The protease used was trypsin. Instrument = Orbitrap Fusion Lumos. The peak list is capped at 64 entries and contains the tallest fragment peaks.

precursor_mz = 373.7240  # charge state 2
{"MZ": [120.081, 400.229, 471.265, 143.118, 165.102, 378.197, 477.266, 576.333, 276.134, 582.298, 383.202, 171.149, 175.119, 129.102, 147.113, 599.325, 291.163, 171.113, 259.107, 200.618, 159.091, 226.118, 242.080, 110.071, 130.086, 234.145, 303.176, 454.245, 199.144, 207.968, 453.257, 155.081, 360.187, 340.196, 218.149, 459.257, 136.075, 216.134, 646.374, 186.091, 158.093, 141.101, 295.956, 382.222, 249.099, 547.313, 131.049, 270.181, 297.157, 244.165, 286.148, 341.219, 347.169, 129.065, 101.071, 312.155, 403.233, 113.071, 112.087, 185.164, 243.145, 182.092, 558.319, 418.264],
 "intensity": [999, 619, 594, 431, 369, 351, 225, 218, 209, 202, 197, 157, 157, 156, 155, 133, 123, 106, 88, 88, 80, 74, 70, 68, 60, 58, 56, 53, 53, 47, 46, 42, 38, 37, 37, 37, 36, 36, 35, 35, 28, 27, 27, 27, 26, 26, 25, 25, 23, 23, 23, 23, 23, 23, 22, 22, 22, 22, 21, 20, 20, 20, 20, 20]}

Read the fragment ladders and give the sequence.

The precursor, m/z 373.7240 with charge state 2+, has neutral mass 745.433 Da.

y series from the C-terminal end, starting value H2O + H+ (19.018):
y1 147.113: +128.095 = K
y2 234.145: +87.032 = S
y3 291.163: +57.018 = G
y4 378.197: +87.034 = S
y5 477.266: +99.069 = V
y6 576.333: +99.067 = V
Going from the last y ion to the whole peptide (MH+): 170.11 = a gap (could be A + V, or G + L/I, in either order)

b ions read from the N-terminal end; the starting point is a proton (1.007):
b2 171.113: +170.106 = a gap (could be A + V, or G + L/I, in either order)
b3 270.181: +99.068 = V

Reading, N- to C-terminus: [gap 170.106]VVSGSK (unresolved stretches are given as masses).

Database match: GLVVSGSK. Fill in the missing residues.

GL weighs 170.106, for the gap of 170.106.
Peptide mass: 745.433 Da (calculated).

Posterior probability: 0.99
Fragment matches: 129.10 y1-H2O; 130.09 y1-NH3; 143.12 a2; 147.11 y1; 171.11 b2; 216.13 y2-H2O; 234.15 y2; 270.18 b3; 291.16 y3; 360.19 y4-H2O; 378.20 y4; 459.26 y5-H2O; 477.27 y5; 558.32 y6-H2O; 576.33 y6
Another precursor seems to contribute: FQAPGAR (2+), giving 175.12 y1; 276.13 b2; 303.18 y3; 347.17 b3; 400.23 y4; 471.27 y5; 599.33 y6